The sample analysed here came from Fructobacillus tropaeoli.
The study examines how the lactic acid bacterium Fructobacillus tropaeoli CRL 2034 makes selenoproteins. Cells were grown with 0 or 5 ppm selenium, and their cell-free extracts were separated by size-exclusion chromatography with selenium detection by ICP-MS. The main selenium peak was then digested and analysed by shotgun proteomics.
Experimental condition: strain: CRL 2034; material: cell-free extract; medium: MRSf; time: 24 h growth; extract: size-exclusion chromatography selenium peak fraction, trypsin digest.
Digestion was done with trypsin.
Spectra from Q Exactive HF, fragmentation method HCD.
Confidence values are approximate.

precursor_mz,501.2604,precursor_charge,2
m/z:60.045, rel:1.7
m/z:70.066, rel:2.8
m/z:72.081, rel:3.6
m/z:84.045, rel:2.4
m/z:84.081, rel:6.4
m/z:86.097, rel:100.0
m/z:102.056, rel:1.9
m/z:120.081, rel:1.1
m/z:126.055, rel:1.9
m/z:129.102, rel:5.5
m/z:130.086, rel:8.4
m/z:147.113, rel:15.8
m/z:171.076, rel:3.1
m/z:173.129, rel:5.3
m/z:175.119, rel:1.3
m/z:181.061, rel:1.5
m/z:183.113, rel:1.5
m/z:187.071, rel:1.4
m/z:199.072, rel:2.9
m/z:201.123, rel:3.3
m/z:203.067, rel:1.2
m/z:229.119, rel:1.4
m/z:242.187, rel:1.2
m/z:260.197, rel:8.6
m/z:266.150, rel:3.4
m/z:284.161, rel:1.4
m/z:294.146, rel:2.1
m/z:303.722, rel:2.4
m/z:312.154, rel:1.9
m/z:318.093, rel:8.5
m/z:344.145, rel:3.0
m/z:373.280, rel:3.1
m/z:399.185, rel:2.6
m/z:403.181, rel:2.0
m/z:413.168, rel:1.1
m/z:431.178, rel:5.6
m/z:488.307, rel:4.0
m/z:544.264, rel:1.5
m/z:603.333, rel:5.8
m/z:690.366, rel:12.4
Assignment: (pyro)-QSLSDDLLK
P(correct): 99%
Mods: cyclisation to pyroglutamate on the N-terminus | Calculated mass: 1000.5077 Da | Precursor mass error: -1.4 ppm | Share of listed intensity explained: 91% | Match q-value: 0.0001 | Precursor neutral mass: 1000.506 Da | Order not fixed by the main ion series: Q1-S2
Peak identities: 60.05 = imm(S), 84.05 = a1, 84.08 = imm(K-NH3), 86.10 = imm(L/I), 129.10 = y1-H2O, 130.09 = y1-NH3, 147.11 = y1, 171.08 = a2, 173.13 = internal SL-CO, 181.06 = b2-H2O, 183.11 = internal SL-H2O, 199.07 = b2, 201.12 = internal SL, 203.07 = internal SD, 229.12 = internal DL, 242.19 = y2-H2O, 260.20 = y2, 284.16 = a3, 294.15 = b3-H2O, 312.15 = b3, 318.09 = internal SDD, 344.15 = internal DDL, 373.28 = y3, 399.19 = b4, 403.18 = internal SLSD, 431.18 = internal LSDD, 488.31 = y4, 603.33 = y5, 690.37 = y6